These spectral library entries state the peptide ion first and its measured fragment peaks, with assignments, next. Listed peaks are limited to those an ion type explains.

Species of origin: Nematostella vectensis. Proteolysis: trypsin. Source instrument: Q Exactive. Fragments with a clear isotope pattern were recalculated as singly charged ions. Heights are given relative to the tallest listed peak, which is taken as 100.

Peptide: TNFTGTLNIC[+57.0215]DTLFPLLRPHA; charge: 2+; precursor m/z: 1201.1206
BEGIN PEAKS
216.098/14.7 "b(2)"
228.134/3.5 "internal LN"
235.119/4.2 "internal PH"
249.123/2.7 "internal FT"
324.166/13.8 "y(3)"
363.166/6.6 "b(3)"
446.206/3.4 "b(4)-18"
464.212/2.6 "b(4)"
480.268/17.1 "y(4)"
480.331/2.8 "internal PLLR"
503.222/3.4 "b(5)-18"
593.352/7.4 "y(5)"
604.266/6.7 "b(6)-18"
622.285/1.6 "b(6)"
706.432/3.1 "y(6)"
717.355/8.3 "b(7)-18"
718.345/3.8 "b(7)-17"
735.366/3.9 "b(7)"
803.488/100.0 "y(7)"
831.411/3.4 "b(8)-18"
832.380/6.2 "b(8)-17"
849.414/3.9 "b(8)"
944.479/3.4 "b(9)-18"
945.468/4.9 "b(9)-17"
950.558/36.0 "y(8)"
962.497/11.3 "b(9)"
1063.639/5.8 "y(9)"
1164.692/24.5 "y(10)"
1279.717/18.8 "y(11)"
1422.717/2.4 "y(12)-17"
1434.674/2.8 "b(13)-17"
1439.745/70.6 "y(12)"
1552.830/21.8 "y(13)"
1666.873/43.5 "y(14)"
1779.947/22.5 "y(15)"
1881.009/3.9 "y(16)"
1938.016/10.5 "y(17)"
2039.066/9.3 "y(18)"
2078.063/3.5 "b(18)"
2186.136/9.1 "y(19)"
2312.173/4.7 "b(20)"
END PEAKS
Probability correct: 99%

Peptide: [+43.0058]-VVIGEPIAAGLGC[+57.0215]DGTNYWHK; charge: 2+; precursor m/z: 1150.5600
BEGIN PEAKS
171.113/2.7 "internal IG"
183.149/5.4 "internal PI-28"
185.165/2.1 "internal VI-28"
211.144/3.7 "internal PI"
213.160/2.6 "internal VI"
214.155/2.0 "a(2)"
242.150/42.3 "b(2)"
266.161/2.2 "y(2)-18"
270.181/5.1 "internal VIG"
282.181/6.8 "internal PIA"
284.124/2.2 "internal GEP"
284.172/6.2 "y(2)"
300.155/10.1 "internal IGE"
327.238/3.0 "a(3)"
353.218/4.9 "internal PIAA"
355.234/25.2 "b(3)"
397.209/2.0 "internal IGEP"
399.223/6.3 "internal VIGE"
410.239/2.0 "internal PIAAG"
412.255/24.7 "b(4)"
470.252/5.1 "y(3)"
523.323/2.1 "internal PIAAGL"
541.298/9.3 "b(5)"
633.316/3.1 "y(4)"
747.357/3.3 "y(5)"
751.441/2.5 "b(7)"
905.423/14.6 "y(7)"
973.448/3.9 "y(18)^2"
1020.458/2.0 "y(8)"
1142.057/7.2 "p-17^2"
1180.469/2.5 "y(9)"
1237.503/22.4 "y(10)"
1350.591/3.8 "y(11)"
1407.610/30.5 "y(12)"
1478.641/20.3 "y(13)"
1549.685/27.3 "y(14)"
1662.763/3.9 "y(15)"
1741.811/9.0 "y(16)-18"
1759.819/100.0 "y(16)"
1945.909/5.9 "y(18)"
2058.965/6.9 "y(19)"
2158.043/7.0 "y(20)"
END PEAKS
Probability correct: 90%

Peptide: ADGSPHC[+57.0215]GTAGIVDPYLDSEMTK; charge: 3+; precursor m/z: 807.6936
BEGIN PEAKS
185.092/4.1 "internal SP"
187.071/3.4 "b(2)"
233.128/8.4 "internal PY-28"
248.161/3.0 "y(2)"
261.123/6.9 "internal PY"
376.151/2.7 "internal DPY"
379.203/2.9 "y(3)"
489.233/7.4 "internal DPYL"
497.194/3.2 "b(11)-18^2"
553.739/2.4 "b(12)-18^2"
595.277/11.4 "y(5)"
710.302/17.9 "y(6)"
823.387/21.7 "y(7)"
954.367/5.0 "b(10)"
986.450/15.9 "y(8)"
1011.391/46.9 "b(11)"
1083.502/100.0 "y(9)"
1096.482/15.3 "a(12)"
1124.477/35.1 "b(12)"
1198.530/28.9 "y(10)"
1223.538/7.6 "b(13)"
1297.595/12.5 "y(11)"
1338.572/13.8 "b(14)"
END PEAKS
Probability correct: 99%